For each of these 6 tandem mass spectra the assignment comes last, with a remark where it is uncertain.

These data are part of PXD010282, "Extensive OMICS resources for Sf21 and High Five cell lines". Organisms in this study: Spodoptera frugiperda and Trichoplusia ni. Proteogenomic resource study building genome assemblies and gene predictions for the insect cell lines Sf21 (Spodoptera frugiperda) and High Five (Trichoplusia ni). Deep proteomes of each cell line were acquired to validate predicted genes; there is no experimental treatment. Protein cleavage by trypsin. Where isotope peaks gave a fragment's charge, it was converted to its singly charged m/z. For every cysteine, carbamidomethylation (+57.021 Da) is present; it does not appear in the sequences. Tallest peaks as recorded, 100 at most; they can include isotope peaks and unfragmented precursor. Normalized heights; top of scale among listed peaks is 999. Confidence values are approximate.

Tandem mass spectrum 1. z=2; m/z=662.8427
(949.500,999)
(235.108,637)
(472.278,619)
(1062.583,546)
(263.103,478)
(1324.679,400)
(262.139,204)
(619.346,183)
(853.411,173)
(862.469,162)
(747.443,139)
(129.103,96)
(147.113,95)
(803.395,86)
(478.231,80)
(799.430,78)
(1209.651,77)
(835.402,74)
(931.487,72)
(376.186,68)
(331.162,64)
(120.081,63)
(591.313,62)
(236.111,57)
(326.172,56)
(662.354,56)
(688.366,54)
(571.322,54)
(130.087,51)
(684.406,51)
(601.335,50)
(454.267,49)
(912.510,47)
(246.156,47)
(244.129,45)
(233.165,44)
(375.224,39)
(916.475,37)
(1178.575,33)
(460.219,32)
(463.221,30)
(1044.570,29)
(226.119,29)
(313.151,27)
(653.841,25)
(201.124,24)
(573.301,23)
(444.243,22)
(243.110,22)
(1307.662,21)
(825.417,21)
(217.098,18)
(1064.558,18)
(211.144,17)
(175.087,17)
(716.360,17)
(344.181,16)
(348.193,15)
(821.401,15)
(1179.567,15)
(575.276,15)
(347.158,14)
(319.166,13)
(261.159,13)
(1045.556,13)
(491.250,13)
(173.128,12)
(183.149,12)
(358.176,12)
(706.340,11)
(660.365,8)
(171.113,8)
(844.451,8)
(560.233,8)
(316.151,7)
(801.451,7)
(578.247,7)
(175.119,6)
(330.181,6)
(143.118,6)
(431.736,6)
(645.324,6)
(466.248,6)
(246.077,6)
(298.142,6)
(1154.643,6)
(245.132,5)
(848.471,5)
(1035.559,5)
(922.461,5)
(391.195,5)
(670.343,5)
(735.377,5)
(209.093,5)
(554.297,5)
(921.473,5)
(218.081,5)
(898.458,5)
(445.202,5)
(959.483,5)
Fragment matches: 147.113: y1, 262.139: y2, 375.224: y3, 472.278: y4, 619.346: y5, 747.443: y6, 862.469: y7, 431.736: y7 2+, 949.500: y8, 1062.583: y9, 1209.651: y10, 263.103: b2, 376.186: b3, 463.221: b4, 578.247: b5, 706.340: b6, 853.411: b7, 1178.575: b10, 129.103: y1-H2O, 130.087: y1-NH3, 244.129: y2-H2O, 454.267: y4-H2O, 601.335: y5-H2O, 844.451: y7-H2O, 931.487: y8-H2O, 466.248: y8-H2O 2+, 1044.570: y9-H2O, 358.176: b3-H2O, 560.233: b5-H2O, 835.402: b7-H2O, 235.108: a2, 348.193: a3, 825.417: a7, 653.841: precursor-H2O 2+, 1324.679: precursor, 173.128: IS-CO internal, 183.149: PL-CO internal, 201.124: IS internal, 211.144: PL internal, 233.165: FI-CO internal, 261.159: FI internal, 298.142: ISD-H2O internal, 313.151: SDK-H2O internal, 316.151: ISD internal, 326.172: PLD internal, 331.162: SDK internal, 391.195: DKF internal, 444.243: ISDK internal, 478.231: SDKF internal, 120.081: imm. F, 236.111: a2 M+1, 245.132: y2-H2O M+1
Proposed sequence: DFISDKFPLDK
Reliability: very strong, 99%
Competing matches: none close
PTMs: none
Cleavages seen: 10 of 10
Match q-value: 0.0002

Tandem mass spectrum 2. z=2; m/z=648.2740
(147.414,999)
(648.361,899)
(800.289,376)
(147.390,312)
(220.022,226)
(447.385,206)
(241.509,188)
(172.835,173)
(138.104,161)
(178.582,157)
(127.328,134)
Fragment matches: 800.289: b6
Proposed sequence: RCECGHWYK
Reliability: weak, 60%
Competing matches: none close

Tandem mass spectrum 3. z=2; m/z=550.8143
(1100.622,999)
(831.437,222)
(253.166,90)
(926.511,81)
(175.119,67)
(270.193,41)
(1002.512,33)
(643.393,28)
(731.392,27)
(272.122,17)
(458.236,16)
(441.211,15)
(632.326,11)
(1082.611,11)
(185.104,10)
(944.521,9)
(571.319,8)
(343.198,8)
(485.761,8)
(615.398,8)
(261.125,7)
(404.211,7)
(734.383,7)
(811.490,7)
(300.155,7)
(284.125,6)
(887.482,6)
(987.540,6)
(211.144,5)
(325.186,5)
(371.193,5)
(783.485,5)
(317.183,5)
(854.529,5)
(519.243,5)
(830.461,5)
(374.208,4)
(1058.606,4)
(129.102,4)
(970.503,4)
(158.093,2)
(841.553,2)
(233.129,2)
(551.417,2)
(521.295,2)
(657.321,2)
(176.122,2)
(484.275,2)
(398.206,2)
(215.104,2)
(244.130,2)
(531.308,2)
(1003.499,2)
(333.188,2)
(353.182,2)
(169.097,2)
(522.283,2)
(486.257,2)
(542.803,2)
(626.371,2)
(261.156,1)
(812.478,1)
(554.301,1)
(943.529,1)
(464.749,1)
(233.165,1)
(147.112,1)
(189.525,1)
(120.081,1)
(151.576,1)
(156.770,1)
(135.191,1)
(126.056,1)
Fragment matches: 175.119: y1, 458.236: y4, 571.319: y5, 734.383: y6, 831.437: y7, 987.540: y8, 270.193: b2, 643.393: b5, 811.490: b7, 926.511: b8, 158.093: y1-NH3, 441.211: y4-NH3, 970.503: y8-NH3, 485.761: y8-NH3 2+, 253.166: b2-NH3, 626.371: b5-NH3, 615.398: a5, 783.485: a7, 1100.622: precursor, 284.125: PAD internal, 374.208: PYL internal, 657.321: PYLPAD internal, 176.122: y1 M+1
Proposed sequence: IRPYLPADR
Reliability: strong, 90%
Competing matches: none close
PTMs: none
Cleavages seen: 7 of 8
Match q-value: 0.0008

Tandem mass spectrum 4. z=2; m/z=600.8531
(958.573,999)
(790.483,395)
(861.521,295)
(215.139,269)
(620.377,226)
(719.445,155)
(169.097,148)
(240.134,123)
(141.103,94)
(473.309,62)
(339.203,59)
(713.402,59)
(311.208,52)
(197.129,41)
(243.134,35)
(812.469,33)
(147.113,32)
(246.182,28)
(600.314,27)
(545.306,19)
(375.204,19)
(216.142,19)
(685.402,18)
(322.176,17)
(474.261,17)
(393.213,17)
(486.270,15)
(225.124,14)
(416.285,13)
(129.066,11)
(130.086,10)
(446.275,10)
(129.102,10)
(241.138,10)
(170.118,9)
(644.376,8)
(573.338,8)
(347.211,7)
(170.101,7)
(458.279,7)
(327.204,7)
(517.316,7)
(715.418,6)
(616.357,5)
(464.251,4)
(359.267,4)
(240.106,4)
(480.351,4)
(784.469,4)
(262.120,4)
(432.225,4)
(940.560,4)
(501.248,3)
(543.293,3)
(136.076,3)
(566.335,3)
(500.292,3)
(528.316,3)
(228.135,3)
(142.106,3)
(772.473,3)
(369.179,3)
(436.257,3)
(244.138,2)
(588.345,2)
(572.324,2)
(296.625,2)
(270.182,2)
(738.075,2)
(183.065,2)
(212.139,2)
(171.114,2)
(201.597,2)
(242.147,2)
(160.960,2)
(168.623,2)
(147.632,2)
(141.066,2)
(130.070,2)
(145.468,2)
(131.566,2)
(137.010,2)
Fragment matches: 147.113: y1, 246.182: y2, 359.267: y3, 416.285: y4, 473.309: y5, 620.377: y6, 719.445: y7, 790.483: y8, 861.521: y9, 958.573: y10, 243.134: b2, 129.102: y1-H2O, 130.086: y1-NH3, 225.124: b2-H2O, 322.176: b3-H2O, 393.213: b4-H2O, 464.251: b5-H2O, 215.139: a2, 141.103: PA-CO internal, 169.097: PA internal, 171.114: AV internal, 228.135: GGL internal, 240.134: PAA internal, 262.120: FGG internal, 270.182: GLV internal, 327.204: GGLV internal, 339.203: PAAV internal, 375.204: AVFG internal, 486.270: PAAVF internal, 543.293: PAAVFG internal, 142.106: PA-CO internal M+1, 170.101: PA internal M+1, 216.142: a2 M+1, 241.138: PAA internal M+1, 244.138: b2 M+1
Proposed sequence: EIPAAVFGGLVK
Reliability: very strong, 99%
Competing matches: none close
PTMs: none
Cleavages seen: 10 of 11
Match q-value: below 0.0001

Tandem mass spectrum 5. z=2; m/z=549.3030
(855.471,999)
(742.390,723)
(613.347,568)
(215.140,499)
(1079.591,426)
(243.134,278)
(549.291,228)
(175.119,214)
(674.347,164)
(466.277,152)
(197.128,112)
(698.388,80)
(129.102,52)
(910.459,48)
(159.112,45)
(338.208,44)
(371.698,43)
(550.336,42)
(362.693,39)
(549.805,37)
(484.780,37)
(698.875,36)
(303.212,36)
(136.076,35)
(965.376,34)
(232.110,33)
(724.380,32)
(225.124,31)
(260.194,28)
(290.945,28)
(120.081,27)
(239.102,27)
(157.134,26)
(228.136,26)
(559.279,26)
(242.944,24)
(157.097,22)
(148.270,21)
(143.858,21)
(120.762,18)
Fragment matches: 175.119: y1, 303.212: y2, 466.277: y3, 613.347: y4, 742.390: y5, 371.698: y5 2+, 855.471: y6, 484.780: y7 2+, 243.134: b2, 724.380: y5-H2O, 362.693: y5-H2O 2+, 225.124: b2-H2O, 338.208: b3-H2O, 215.140: a2, 120.081: imm. F, 136.076: imm. Y
Proposed sequence: ELLEFYKR
Reliability: very strong, 99%
Competing matches: none close
PTMs: none
Cleavages seen: 7 of 7
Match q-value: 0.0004

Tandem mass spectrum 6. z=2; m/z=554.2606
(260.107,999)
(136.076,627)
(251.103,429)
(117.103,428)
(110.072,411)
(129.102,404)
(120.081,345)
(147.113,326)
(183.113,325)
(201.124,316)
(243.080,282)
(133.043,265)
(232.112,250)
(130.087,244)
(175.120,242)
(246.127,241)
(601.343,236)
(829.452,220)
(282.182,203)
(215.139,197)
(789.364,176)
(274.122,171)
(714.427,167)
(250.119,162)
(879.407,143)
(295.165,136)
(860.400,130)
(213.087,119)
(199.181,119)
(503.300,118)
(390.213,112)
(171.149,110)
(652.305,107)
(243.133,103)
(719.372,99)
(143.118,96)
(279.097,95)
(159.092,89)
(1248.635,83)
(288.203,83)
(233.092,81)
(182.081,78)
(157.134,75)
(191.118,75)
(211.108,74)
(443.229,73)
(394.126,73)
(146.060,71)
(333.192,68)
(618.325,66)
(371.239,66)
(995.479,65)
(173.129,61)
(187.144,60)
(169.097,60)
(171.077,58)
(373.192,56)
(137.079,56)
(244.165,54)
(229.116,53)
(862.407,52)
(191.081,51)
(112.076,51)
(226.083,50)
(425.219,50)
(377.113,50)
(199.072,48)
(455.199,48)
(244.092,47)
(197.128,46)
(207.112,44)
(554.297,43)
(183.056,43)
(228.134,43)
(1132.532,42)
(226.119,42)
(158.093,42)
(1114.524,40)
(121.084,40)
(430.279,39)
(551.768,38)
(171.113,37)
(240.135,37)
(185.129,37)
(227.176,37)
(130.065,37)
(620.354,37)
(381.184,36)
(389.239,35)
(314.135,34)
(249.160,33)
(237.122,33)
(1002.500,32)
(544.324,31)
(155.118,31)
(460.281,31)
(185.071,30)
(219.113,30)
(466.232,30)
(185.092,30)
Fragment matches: 147.113: y1, 333.192: y2, 390.213: y3, 503.300: y4, 618.325: y5, 719.372: y6, 879.407: y7, 229.116: b2, 129.102: y1-H2O, 130.087: y1-NH3, 211.108: b2-H2O, 201.124: a2, 133.043: imm. C(cam), 159.092: imm. W
Proposed sequence: EVCTDLGWK
Reliability: strong, 90%
Competing matches: none close
PTMs: only the fixed ones
Cleavages seen: 7 of 8
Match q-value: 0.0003